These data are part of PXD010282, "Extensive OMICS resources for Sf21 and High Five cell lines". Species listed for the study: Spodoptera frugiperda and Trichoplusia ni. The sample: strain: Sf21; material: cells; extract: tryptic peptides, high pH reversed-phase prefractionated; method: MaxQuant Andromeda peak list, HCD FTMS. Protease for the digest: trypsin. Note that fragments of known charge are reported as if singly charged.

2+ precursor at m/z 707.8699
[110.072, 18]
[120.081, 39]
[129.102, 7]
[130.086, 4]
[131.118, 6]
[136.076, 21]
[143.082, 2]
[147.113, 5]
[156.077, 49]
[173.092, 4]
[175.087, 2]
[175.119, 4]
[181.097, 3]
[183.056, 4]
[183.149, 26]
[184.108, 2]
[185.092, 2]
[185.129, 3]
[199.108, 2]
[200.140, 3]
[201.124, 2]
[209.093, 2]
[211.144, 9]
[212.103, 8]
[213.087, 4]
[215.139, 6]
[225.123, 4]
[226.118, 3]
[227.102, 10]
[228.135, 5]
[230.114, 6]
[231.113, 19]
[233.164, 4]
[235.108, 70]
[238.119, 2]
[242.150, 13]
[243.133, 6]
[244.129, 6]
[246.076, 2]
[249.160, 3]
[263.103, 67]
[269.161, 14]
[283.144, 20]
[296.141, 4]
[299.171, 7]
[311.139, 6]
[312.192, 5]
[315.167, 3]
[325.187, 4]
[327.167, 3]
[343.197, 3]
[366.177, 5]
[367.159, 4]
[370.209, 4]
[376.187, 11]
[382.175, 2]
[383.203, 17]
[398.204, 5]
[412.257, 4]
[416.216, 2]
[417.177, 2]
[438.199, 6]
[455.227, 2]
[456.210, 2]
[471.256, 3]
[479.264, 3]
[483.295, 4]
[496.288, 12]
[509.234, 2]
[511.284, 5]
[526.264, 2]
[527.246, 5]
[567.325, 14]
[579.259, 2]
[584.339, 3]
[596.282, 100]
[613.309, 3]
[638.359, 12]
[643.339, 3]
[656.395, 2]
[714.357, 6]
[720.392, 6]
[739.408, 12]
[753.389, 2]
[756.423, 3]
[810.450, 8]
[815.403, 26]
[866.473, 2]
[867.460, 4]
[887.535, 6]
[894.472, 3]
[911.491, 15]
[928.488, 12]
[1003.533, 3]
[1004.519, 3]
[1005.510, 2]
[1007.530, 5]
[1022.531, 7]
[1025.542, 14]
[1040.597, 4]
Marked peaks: 156.077 is y1; 269.161 is y2; 383.203 is y3; 496.288 is y4; 567.325 is y5; 638.359 is y6; 739.408 is y7; 370.209 is y7(2+); 810.450 is y8; 911.491 is y9; 263.103 is b2; 376.187 is b3; 366.177 is y3-NH3; 479.264 is y4-NH3; 894.472 is y9-NH3; 1022.531 is y10-NH3; 235.108 is a2; 143.082 is internal AA; 173.092 is internal TA; 185.129 is internal AL; 200.140 is internal LN-CO; 212.103 is internal QT-H2O; 226.118 is internal ATA-H2O; 228.135 is internal LN; 230.114 is internal QT; 242.150 is internal IQ; 244.129 is internal ATA; 299.171 is internal ALN; 315.167 is internal ATAA; 325.187 is internal IQT-H2O; 343.197 is internal IQT; 412.257 is internal ALNL; 110.072 is Imm-H; 120.081 is Imm-F
Assignment: DFIQTATAALNLH
Estimated probability: 50%
Alternatives: DFIQTATAAINLH (prob. 50%)
Neutral mass: 1413.725 Da